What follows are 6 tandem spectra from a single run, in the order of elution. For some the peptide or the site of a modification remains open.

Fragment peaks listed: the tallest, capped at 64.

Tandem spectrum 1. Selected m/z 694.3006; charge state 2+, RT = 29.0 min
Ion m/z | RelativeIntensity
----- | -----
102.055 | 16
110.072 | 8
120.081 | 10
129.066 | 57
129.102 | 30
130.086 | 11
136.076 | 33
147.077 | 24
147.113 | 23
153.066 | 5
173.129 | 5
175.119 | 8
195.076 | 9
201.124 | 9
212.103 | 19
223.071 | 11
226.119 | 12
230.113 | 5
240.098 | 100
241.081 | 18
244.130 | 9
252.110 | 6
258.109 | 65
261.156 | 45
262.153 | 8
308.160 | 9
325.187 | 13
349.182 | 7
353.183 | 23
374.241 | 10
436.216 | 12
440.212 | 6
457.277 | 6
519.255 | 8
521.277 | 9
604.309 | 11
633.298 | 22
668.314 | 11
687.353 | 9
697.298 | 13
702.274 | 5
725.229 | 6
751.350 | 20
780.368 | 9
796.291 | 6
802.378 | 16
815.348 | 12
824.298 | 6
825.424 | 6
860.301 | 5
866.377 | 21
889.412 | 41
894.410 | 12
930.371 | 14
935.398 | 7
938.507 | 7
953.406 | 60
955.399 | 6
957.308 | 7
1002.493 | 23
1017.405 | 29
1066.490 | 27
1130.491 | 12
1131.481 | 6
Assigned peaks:
| m/z | ion |
|---|---|
| 147.113 | y1 +K |
| 261.156 | y2 +N |
| 374.241 | y3 +I |
| 668.314 | y5 +MM(diox) |
| 815.348 | y6 +M(ox) |
| 930.371 | y7 +D |
| 1017.405 | y8 +S |
| 1130.491 | y9 +L |
| 258.109 | b2 +EQ |
| 129.102 | y1-H2O |
| 130.086 | y1-NH3 |
| 244.130 | y2-NH3 |
| 751.350 | y6-CH4SO |
| 866.377 | y7-CH4SO |
| 953.406 | y8-CH4SO |
| 1066.490 | y9-CH4SO |
| 240.098 | b2-H2O |
| 241.081 | b2-NH3 |
| 353.183 | b3-H2O |
| 440.212 | b4-H2O |
| 702.274 | b6-H2O |
| 102.055 | a1 |
| 230.113 | a2 |
Leading candidate: EQLSDM(ox)MM(diox)INK 40% or EQLSDM(ox)M(diox)MINK 40% or EQLSDMM(diox)M(ox)INK 10%
The site of the modification is ambiguous.
Protein's organism: Homo sapiens

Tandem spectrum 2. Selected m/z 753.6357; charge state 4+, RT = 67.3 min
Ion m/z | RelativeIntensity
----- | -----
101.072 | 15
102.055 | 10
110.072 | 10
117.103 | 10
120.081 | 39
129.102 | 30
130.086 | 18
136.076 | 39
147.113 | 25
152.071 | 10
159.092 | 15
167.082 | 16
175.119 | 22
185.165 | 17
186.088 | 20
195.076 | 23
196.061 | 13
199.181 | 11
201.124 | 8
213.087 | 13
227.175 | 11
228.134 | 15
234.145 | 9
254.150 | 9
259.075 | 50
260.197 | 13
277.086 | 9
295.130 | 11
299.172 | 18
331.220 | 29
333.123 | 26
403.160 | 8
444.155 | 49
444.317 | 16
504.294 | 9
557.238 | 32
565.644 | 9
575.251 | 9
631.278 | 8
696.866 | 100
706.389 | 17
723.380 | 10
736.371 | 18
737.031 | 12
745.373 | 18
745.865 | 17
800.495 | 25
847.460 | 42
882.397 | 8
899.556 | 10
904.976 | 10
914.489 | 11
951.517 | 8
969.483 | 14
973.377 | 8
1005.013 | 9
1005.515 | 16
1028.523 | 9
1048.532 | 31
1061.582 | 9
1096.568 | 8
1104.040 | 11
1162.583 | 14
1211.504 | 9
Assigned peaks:
| m/z | ion |
|---|---|
| 147.113 | y1 +K |
| 260.197 | y2 +L |
| 444.317 | y4 +IA |
| 800.495 | y7 +IQD |
| 899.556 | y8 +V |
| 847.460 | y15++ |
| 904.976 | y16++ +D |
| 1005.013 | y18++ +AE |
| 1048.532 | y19++ +S |
| 277.086 | b2 +EM(ox) |
| 575.251 | b5 +GQL |
| 129.102 | y1-H2O |
| 130.086 | y1-NH3 |
| 1104.040 | y20-NH3++ |
| 213.087 | b2-CH4SO |
| 259.075 | b2-H2O |
| 444.155 | b4-H2O |
| 557.238 | b5-H2O |
| 102.055 | a1 |
| 299.172 | internal-GQL |
| 333.123 | internal-M(ox)GQ |
| 101.072 | Q immonium |
| 110.072 | H immonium |
| 1005.515 | y18++ 13C |
Leading candidate: EM(ox)GQLIVQSAEDPEKSESHVIQDIALK as its M+1 isotope 85% or something else 15%
Modifications: oxidation on M2
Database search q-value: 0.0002
Protein's organism: Homo sapiens
Residues the ladder does not order: E1-M2, G3-L5, I6-Q8, A10-E11, P13-H19, I21-D23, I24-A25

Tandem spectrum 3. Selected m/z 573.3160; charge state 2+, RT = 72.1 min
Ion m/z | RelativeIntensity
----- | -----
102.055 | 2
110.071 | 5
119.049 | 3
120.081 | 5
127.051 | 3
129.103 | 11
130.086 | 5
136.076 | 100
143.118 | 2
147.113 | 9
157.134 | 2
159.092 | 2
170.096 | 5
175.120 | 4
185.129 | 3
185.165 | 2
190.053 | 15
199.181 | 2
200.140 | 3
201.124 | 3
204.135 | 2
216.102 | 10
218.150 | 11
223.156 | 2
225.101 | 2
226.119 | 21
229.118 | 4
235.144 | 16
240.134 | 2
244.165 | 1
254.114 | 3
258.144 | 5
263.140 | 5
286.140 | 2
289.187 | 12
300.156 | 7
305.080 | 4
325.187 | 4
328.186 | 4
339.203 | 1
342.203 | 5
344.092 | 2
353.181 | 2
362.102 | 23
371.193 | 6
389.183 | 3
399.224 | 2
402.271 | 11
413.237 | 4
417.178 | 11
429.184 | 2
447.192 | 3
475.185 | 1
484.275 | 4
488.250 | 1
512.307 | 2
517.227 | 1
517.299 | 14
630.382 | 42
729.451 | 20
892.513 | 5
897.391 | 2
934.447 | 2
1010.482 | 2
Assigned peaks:
| m/z | ion |
|---|---|
| 147.113 | y1 +K |
| 218.150 | y2 +A |
| 289.187 | y3 +A |
| 402.271 | y4 +L |
| 517.299 | y5 +D |
| 630.382 | y6 +L |
| 729.451 | y7 +V |
| 892.513 | y8 +Y |
| 254.114 | b3 +D(-h2o)GV |
| 417.178 | b4 +Y |
| 129.103 | y1-H2O |
| 130.086 | y1-NH3 |
| 200.140 | y2-H2O |
| 201.124 | y2-NH3 |
| 127.051 | a2 |
| 226.119 | a3 |
| 389.183 | a4 |
| 157.134 | internal-LA-CO |
| 185.129 | internal-LA |
| 229.118 | internal-LD |
| 235.144 | internal-VY-CO |
| 263.140 | internal-VY |
| 300.156 | internal-DLA |
| 328.186 | internal-VLD |
| 342.203 | internal-LDL |
| 371.193 | internal-DLAA |
| 413.237 | internal-LDLA |
| 136.076 | Y immonium |
Leading candidate: D(-h2o)GVYVLDLAAK 85% or something else 15%
Modifications: dehydration on D1
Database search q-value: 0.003
Protein's organism: Homo sapiens
Residues the ladder does not order: D1-V3

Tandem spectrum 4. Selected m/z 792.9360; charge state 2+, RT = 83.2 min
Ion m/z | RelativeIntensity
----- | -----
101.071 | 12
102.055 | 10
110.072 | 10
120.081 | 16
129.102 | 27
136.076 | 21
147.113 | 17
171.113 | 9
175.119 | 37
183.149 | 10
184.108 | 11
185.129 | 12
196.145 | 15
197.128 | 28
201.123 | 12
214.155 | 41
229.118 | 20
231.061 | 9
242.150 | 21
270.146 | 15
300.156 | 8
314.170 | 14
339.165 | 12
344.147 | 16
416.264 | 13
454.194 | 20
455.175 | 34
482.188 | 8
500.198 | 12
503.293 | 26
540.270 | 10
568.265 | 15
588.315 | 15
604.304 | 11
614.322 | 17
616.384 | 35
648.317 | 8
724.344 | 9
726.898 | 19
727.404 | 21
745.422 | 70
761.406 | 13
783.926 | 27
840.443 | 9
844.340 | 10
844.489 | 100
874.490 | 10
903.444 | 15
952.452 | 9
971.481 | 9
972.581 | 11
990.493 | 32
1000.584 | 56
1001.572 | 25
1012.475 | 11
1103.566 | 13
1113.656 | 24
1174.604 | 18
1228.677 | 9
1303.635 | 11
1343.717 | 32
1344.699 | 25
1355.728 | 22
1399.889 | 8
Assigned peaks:
| m/z | ion |
|---|---|
| 175.119 | y1 +R |
| 416.264 | y3 +QL |
| 503.293 | y4 +S |
| 616.384 | y5 +L |
| 745.422 | y6 +E |
| 844.489 | y7 +V |
| 1000.584 | y8 +K(fo) |
| 1113.656 | y9 +L |
| 1228.677 | y10 +D |
| 1343.717 | y11 +D |
| 242.150 | b2 +QL |
| 840.443 | b7 |
| 727.404 | y6-H2O |
| 339.165 | b3-H2O |
| 454.194 | b4-H2O |
| 455.175 | b4-NH3 |
| 568.265 | b5-NH3 |
| 724.344 | b6-NH3 |
| 952.452 | b8-NH3 |
| 101.071 | a1 |
| 214.155 | a2 |
| 783.926 | precursor-H2O++ |
| 201.123 | internal-LS |
| 229.118 | internal-LD |
| 231.061 | internal-DD |
| 344.147 | internal-LDD |
| 102.055 | E immonium |
Leading candidate: QLDDLK(fo)VELSQLR 90%
Modifications: formylation on K6
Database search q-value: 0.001
Protein's organism: Homo sapiens
Residues the ladder does not order: Q1-L2, Q11-L12

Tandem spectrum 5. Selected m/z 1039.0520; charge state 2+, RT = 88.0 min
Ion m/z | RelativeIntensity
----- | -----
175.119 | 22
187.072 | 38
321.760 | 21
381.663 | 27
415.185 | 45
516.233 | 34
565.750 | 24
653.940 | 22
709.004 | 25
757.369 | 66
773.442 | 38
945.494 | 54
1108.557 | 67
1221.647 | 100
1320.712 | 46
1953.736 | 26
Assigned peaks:
| m/z | ion |
|---|---|
| 175.119 | y1 +R |
| 773.442 | y6 |
| 945.494 | y8 +GD |
| 1108.557 | y9 +Y |
| 1221.647 | y10 +L |
| 1320.712 | y11 +V |
| 415.185 | b4 |
| 516.233 | b5 +T |
| 757.369 | b7 +QL |
| 187.072 | internal-GE |
Leading candidate: (fo)-SLGETQLVLYGDVEELKR 35% or something else 65%

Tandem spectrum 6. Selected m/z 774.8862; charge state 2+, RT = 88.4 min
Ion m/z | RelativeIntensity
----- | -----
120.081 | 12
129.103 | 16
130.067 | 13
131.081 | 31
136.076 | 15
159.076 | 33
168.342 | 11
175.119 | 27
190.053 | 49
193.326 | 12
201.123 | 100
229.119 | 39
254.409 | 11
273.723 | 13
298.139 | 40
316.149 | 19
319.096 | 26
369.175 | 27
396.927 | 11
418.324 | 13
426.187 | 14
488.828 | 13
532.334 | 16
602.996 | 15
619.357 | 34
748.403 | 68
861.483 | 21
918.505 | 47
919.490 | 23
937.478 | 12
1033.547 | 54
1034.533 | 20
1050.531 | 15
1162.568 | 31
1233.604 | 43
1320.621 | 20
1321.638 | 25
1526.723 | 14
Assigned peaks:
| m/z | ion |
|---|---|
| 175.119 | y1 +R |
| 532.334 | y4 +LML |
| 619.357 | y5 +S |
| 748.403 | y6 +E |
| 861.483 | y7 +L |
| 918.505 | y8 +G |
| 1033.547 | y9 +N(deam) |
| 1162.568 | y10 +E |
| 1233.604 | y11 +A |
| 1320.621 | y12 +S |
| 229.119 | b2 +DL |
| 316.149 | b3 +S |
| 298.139 | b3-H2O |
| 369.175 | b4-H2O |
| 201.123 | a2 |
| 131.081 | internal-SA-CO |
| 159.076 | internal-SA |
Leading candidate: DLSAEN(deam)GLESLMLR 98%
Modifications: deamidation on N6
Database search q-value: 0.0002
Protein's organism: Homo sapiens
Residues the ladder does not order: D1-L2, L11-L13

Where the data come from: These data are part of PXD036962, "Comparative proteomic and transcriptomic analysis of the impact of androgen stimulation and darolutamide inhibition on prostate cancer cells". The analysed material came from Homo sapiens. Androgen-sensitive VCaP prostate cancer cells were stimulated with the synthetic androgen R1881 and treated with the AR antagonist darolutamide, and profiled by label-free proteomics at two time points. The study compares protein responses with transcript responses to androgen stimulation and AR inhibition. Experimental condition: strain: VCaP; material: prostate cancer cell line. The peptides result from digestion with trypsin. Tandem mass spectra were obtained on Q Exactive Plus by means of HCD fragmentation.